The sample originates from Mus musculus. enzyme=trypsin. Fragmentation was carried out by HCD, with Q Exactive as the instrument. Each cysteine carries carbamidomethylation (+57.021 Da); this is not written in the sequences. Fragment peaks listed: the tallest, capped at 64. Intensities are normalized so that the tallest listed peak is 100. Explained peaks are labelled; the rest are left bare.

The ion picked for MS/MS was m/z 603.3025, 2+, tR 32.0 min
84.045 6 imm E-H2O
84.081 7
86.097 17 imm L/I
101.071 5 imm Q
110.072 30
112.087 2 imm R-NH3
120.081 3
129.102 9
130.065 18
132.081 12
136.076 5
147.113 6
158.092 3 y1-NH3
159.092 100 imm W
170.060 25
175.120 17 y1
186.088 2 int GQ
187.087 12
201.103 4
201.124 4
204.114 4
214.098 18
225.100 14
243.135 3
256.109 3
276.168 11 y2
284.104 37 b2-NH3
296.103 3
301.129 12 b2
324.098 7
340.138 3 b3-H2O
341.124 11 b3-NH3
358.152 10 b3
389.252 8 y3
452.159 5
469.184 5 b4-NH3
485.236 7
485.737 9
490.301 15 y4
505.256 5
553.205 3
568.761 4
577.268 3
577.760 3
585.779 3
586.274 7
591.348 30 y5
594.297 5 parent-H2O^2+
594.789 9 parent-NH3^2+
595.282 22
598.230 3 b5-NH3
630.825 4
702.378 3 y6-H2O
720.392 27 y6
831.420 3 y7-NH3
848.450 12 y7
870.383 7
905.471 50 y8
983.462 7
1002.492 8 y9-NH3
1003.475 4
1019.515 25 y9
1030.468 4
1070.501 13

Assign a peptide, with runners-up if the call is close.
WNGQETTLTR
Assignment confidence: 99%
Next best: n/a

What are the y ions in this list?
y1, y2, y3, y4, y5, y6, y7, y8 and y9.

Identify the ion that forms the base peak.
At m/z 159.092: imm W, corresponding to the immonium ion of tryptophan.